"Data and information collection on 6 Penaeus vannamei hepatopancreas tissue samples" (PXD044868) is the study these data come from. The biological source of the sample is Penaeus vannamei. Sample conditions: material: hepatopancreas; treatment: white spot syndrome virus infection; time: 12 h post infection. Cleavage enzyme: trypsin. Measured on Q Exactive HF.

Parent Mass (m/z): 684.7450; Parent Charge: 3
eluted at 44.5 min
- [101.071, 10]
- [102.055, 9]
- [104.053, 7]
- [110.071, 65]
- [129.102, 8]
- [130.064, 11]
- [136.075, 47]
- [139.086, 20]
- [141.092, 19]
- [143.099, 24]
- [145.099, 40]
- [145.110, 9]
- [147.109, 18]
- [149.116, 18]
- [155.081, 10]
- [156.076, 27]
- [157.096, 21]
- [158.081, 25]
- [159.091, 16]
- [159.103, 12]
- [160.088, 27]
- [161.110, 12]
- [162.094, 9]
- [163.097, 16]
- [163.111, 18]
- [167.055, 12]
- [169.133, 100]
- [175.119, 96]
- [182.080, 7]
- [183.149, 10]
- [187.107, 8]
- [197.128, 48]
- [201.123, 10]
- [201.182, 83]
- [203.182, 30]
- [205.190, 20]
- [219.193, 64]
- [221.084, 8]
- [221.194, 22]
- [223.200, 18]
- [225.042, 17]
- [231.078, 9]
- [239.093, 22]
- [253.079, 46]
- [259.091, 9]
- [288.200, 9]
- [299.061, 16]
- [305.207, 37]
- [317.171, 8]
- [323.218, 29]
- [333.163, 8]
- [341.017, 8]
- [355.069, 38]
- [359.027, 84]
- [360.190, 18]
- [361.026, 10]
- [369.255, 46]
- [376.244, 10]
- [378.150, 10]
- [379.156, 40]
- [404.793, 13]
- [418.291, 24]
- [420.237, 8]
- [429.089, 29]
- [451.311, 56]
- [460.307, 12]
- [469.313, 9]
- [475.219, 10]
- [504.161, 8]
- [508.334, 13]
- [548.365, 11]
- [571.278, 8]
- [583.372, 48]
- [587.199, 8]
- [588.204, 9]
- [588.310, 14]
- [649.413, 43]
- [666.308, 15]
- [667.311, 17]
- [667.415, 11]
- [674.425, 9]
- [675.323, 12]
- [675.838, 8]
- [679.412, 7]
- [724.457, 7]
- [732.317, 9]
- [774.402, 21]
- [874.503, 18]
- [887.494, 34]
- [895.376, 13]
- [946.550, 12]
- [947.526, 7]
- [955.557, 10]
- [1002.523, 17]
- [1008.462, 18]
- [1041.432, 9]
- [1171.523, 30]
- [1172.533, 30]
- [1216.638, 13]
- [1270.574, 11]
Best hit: [+304.2054]-K[+304.2054]VTLDLSVLGQDR, confident
Modifications: an iTRAQ 8-plex tag on the N-terminus and an iTRAQ 8-plex tag on K1; Chemical formula: C76[13C]14H158N24[15N]2O27; Calculated monoisotopic mass: 2051.2200 Da; Cleavages seen: 9 of 12; Measured neutral mass: 2051.213 Da; Residues the ladder does not order: S7-V8, G10-D12
Fragment matches: imm. Q 101.071 | y(1) 175.119 | b(1) 2+ 369.255 | b(3)-H2O 2+ 460.307 | b(3) 2+ 469.313 | y(4) 475.219 | y(5)-NH3 571.278 | b(5) 2+ 583.372 | y(5) 588.310 | b(7)-H2O 2+ 674.425 | b(8)-NH3 2+ 724.457 | y(7) 774.402 | y(8) 887.494 | y(9) 1002.523 | y(11) 1216.638